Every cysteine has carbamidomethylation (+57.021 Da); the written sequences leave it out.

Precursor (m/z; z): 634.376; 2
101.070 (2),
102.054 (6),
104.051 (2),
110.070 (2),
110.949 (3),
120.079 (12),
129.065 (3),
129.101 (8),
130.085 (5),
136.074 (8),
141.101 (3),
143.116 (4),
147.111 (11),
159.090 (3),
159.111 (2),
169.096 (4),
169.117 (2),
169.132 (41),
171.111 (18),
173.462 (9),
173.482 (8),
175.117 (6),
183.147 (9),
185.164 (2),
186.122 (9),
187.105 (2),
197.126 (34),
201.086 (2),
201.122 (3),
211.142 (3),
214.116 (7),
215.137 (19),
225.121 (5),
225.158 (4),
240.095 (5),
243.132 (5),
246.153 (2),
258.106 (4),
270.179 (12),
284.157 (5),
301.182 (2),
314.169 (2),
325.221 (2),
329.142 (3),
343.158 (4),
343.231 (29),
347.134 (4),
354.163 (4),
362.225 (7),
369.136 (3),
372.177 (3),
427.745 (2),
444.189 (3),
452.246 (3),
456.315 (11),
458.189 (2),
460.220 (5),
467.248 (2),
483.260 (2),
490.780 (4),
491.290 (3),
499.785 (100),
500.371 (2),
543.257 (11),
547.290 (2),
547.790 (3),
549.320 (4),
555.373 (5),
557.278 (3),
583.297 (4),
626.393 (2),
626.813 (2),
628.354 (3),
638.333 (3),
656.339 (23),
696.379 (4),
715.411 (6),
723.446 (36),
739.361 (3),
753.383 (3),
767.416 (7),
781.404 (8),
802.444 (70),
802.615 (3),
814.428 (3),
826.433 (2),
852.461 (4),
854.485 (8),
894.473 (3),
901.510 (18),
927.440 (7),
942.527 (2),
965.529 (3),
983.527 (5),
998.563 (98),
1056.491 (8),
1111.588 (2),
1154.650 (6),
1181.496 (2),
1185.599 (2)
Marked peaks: y1 +K (147.111); y3 +PV (343.231); y4 +L (456.315); y6 +CV (715.411); y7 +S (802.444); y8 +V (901.510); y9 +P (998.563); y9++ (499.785); y10++ +V (549.320); y11 +G (1154.650); b2 +LG (171.111); b3 +V (270.179); y1-H2O (129.101); y1-NH3 (130.085); y3-H2O (325.221); y9-H2O++ (490.780); a2 (143.116); internal-VS-CO (159.111); internal-VS-H2O (169.096); internal-VP-CO (169.132); internal-LP-CO (183.147); internal-VS (187.105); internal-VP (197.126); internal-LP (211.142); internal-PVS (284.157); internal-VSC (347.134); internal-PVSC (444.189); internal-SCVL (460.220); internal-PVSCV (543.257); internal-PVSCVL (656.339)
Match: LGVPVSCVLPVK
Probability: 99%
Also possible: none found
Modified residues: only the fixed ones | Theoretical neutral mass: 1266.7370 Da | Bonds covered: 9 of 11 | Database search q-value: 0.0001 | Measured neutral mass: 1266.737 Da | Order not fixed by the main ion series: C7-V8, P10-V11

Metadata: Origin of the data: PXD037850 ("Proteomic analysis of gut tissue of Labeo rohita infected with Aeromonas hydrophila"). The sample was prepared from Labeo rohita. Recorded for this sample: material: intestine tissue; treatment: vehicle (PBS injection); time: 48 hours post infection. Enzyme: trypsin. The peptide ions were fragmented by HCD; the mass spectrometer was Orbitrap Fusion.